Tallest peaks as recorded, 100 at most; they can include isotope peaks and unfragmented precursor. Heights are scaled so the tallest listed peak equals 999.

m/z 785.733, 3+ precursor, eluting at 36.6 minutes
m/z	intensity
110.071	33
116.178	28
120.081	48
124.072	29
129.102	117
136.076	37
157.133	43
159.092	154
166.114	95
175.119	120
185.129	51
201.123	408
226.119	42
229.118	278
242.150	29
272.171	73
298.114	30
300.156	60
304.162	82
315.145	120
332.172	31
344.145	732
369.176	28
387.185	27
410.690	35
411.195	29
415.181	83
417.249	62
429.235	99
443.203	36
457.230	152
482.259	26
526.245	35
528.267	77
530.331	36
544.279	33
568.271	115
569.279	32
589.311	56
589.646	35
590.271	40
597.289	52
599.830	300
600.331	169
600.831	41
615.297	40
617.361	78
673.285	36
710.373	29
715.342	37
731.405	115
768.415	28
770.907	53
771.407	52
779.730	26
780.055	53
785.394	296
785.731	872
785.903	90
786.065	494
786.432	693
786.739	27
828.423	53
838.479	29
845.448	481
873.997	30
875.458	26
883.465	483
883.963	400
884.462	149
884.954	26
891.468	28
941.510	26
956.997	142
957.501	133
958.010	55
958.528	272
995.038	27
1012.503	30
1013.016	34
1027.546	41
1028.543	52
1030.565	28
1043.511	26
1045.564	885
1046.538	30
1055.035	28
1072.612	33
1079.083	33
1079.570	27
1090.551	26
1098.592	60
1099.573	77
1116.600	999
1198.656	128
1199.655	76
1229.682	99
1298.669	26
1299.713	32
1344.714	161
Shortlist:
1) GAWQFPQGGIDPGETALEAVRR 90%
PTMs: none
Monoisotopic mass: 2354.1767 Da
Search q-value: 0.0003
Organism: Akkermansia muciniphila
Marked peaks:
mz,ion
175.119,y1
166.114,y2²⁺
1198.656,y11
599.830,y11²⁺
770.907,y15²⁺
883.465,y17²⁺
956.997,y18²⁺
315.145,b3
443.203,b4
590.271,b5
1027.546,y9-NH3
779.730,p-H2O³⁺
780.055,p-NH3³⁺
785.731,p³⁺
300.156,internal EAV
568.271,internal PQGGID
120.081,F immonium
159.092,W immonium
569.279,internal PQGGID isotope
600.331,y11²⁺ isotope
600.831,y11²⁺ 2nd isotope
771.407,y15²⁺ isotope
786.065,p³⁺ isotope
883.963,y17²⁺ isotope
884.462,y17²⁺ 2nd isotope
957.501,y18²⁺ isotope
958.010,y18²⁺ 2nd isotope
1028.543,y9-NH3 isotope
1199.655,y11 isotope

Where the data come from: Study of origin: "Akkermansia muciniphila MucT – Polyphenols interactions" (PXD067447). The biological material was derived from Akkermansia muciniphila ATCC BAA-835. Proteins were digested with trypsin. For these measurements the instrument was Orbitrap Exploris 480 and fragmentation was done by HCD.